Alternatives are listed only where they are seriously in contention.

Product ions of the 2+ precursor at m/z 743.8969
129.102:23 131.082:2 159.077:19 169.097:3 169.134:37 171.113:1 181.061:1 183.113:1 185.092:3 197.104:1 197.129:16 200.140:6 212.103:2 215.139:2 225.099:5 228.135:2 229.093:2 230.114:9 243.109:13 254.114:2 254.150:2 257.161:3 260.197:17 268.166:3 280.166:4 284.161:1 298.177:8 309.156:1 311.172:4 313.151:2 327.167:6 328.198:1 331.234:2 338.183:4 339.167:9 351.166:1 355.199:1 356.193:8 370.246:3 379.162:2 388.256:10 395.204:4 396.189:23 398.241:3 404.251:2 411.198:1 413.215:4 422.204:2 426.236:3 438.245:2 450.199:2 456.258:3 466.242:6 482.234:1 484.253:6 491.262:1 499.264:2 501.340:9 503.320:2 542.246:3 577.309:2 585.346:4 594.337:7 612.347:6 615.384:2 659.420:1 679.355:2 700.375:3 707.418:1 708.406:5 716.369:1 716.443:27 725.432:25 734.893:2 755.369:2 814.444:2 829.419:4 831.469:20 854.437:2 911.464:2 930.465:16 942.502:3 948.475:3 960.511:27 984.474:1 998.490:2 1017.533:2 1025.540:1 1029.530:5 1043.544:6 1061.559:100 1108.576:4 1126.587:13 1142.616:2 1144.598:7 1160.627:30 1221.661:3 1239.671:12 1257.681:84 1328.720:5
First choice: TGAPVTEDGRVGSKL
Match probability: 0.99
Other candidates: n/a
Mods: none
Monoisotopic mass: 1485.7787 Da
Error: +0.4 ppm
Backbone bonds with an ion: 11 of 14
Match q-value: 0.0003
Precursor neutral mass: 1485.779 Da
Order not fixed by the main ion series: T1-G2, G12-S13, K14-L15
Explained peaks:
1061.559	y10
1257.681	y12
169.134	PV-CO internal
1160.627	y11
716.443	y7
960.511	y9
831.469	y8
159.077	b2
260.197	y2
197.129	PV internal
1239.671	y12-H2O
230.114	b3
298.177	PVT internal
1043.544	y10-H2O
327.167	b4
1328.720	y13
280.166	PVT-H2O internal
169.097	AP internal
942.502	y9-H2O
398.241	a5
542.246	PVTED internal
426.236	b5
268.166	APV internal
503.320	y5
734.893	precursor-H2O++
212.103	b3-H2O
404.251	y4
131.082	a2
1142.616	y11-H2O
814.444	y8-NH3
984.474	b10
309.156	b4-H2O
659.420	y6

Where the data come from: The specimen is from Caenorhabditis elegans. The sample: strain: syp-4::ha(ie29); gfp::cosa-1(meIs8); genotype: HA-tagged SYP-4, GFP-tagged COSA-1; material: meiotic nuclei from germline; time: young adult (48 hours after L1); medium: peptone-enriched nematode growth medium with E. coli OP50; treatment: bait: anti-HA antibody (SYP-4::HA); extract: anti-HA immunoprecipitation, in-gel digestion. Digested with chymotrypsin.